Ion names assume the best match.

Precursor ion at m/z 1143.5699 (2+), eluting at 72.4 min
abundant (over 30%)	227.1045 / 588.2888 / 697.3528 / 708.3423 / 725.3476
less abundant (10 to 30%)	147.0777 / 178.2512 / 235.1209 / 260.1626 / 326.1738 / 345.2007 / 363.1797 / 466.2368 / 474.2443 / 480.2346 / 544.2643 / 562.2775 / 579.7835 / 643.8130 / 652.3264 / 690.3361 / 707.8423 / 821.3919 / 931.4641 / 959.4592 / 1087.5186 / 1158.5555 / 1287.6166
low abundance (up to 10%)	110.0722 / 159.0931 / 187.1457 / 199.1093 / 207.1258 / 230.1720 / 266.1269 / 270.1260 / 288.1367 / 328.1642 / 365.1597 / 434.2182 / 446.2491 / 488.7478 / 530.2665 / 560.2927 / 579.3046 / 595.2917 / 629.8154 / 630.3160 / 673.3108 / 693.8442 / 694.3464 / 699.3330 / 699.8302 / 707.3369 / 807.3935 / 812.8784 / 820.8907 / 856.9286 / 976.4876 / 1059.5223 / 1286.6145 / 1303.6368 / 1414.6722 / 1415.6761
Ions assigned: 147.0777 = y1 | 260.1626 = y2 | 345.2007 = b1 | 474.2443 = b2 | 588.2888 = b3 | 725.3476 = b4 | 959.4592 = b6 | 1087.5186 = b7 | 1158.5555 = b8 | 579.7835 = b8²⁺ | 1286.6145 = b9 | 643.8130 = b9²⁺ | 1414.6722 = b10 | 707.8423 = b10²⁺ | 820.8907 = b12²⁺ | 530.2665 = y4-NH3 | 707.3369 = b4-H2O | 699.3330 = b10-NH3²⁺ | 446.2491 = a2 | 560.2927 = a3 | 697.3528 = a4 | 931.4641 = a6 | 1059.5223 = a7 | 199.1093 = int PE-CO | 207.1258 = int HP-CO | 227.1045 = int PE | 235.1209 = int HP | 266.1269 = int HQ | 270.1260 = int WT-H2O | 288.1367 = int WT | 326.1738 = int PEV | 328.1642 = int QAQ | 363.1797 = int PHQ | 434.2182 = int PHQA | 562.2775 = int PHQAQ | 690.3361 = int PHQAQQ | 110.0722 = Imm-H | 159.0931 = Imm-W | 230.1720 = intact tag | 699.8302 = b10-NH3²⁺ iso1 | 708.3423 = b10²⁺ iso1 | 1287.6166 = b9 iso1 | 1415.6761 = b10 iso1
Top hit: [TMT6plex]-DENHPHQAQQPEVWTIQ [firm, 99%]
Molecular formula: C97[13C]4H149N28[15N]O32 | Calculated monoisotopic mass: 2285.1028 Da | Precursor mass error: +9.8 ppm | Matched intensity: 79% | Bonds covered: 12 of 16 | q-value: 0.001 | Protein's organism: Desulfitobacterium hafniense | Precursor neutral mass: 2285.125 Da | Stretches of unproven order: P5-H6, P11-E12, V13-T15

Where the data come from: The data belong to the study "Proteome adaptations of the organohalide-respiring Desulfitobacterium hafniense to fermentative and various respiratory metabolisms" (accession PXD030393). The sample is from Desulfitobacterium hafniense DCB-2. Conditions of this sample: strain: DCB-2; material: cells; extract: OFF-Gel peptide fraction; fraction: 02. The digest was prepared with trypsin. For these measurements the instrument was Orbitrap Fusion Lumos and fragmentation was done by HCD.